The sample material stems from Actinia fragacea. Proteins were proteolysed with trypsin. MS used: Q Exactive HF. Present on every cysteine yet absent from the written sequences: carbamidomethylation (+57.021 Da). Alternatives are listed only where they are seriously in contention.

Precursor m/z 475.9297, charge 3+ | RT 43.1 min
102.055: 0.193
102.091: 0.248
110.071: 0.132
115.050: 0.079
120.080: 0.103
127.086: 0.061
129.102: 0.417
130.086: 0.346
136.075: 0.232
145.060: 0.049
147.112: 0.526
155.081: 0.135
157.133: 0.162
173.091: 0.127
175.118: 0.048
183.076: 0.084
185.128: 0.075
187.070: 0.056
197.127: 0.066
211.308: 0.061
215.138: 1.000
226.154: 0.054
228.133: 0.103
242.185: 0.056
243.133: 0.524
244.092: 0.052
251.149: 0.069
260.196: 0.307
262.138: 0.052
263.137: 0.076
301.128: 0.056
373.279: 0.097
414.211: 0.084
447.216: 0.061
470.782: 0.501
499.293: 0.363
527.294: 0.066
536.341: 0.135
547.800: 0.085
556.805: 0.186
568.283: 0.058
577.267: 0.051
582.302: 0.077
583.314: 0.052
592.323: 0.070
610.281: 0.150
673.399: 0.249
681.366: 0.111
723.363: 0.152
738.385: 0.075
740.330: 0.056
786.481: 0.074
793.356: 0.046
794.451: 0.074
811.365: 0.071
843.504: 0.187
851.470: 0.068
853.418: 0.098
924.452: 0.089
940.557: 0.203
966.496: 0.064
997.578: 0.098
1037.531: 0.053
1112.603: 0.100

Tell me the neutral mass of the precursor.
The calculation (m/z − 1.00728) × 3 returns 1424.767 Da.

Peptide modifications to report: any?
Yes; deamidation on N4.

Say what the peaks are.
[(147.112, "y1"), (260.196, "y2"), (373.279, "y3"), (536.341, "y4"), (673.399, "y5"), (786.481, "y6"), (843.504, "y7"), (940.557, "y8"), (470.782, "y8^2"), (997.578, "y9"), (499.293, "y9^2"), (1112.603, "y10"), (556.805, "y10^2"), (592.323, "y11^2"), (243.133, "b2"), (129.102, "y1-H2O"), (130.086, "y1-NH3"), (242.185, "y2-H2O"), (215.138, "a2"), (127.086, "internal GP-CO"), (155.081, "internal GP"), (187.070, "internal AN[+0.9840]"), (244.092, "internal AN[+0.9840]G"), (251.149, "internal LH"), (301.128, "internal HY"), (414.211, "internal LHY"), (527.294, "internal LHYI"), (568.283, "internal PGLHY"), (681.366, "internal PGLHYI"), (102.055, "imm. E"), (110.071, "imm. H"), (136.075, "imm. Y")]

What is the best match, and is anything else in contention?
LEAN[+0.9840]GPGLHYILK, near certain, 99%

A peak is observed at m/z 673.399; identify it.
Peak m/z 673.399 -> y5: the last 5 residues (HYILK), charge 1+.

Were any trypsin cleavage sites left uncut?
There are none.

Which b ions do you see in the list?
b2.

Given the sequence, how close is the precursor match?
That is an error of +0.6 ppm, since the calculated m/z is 475.9294.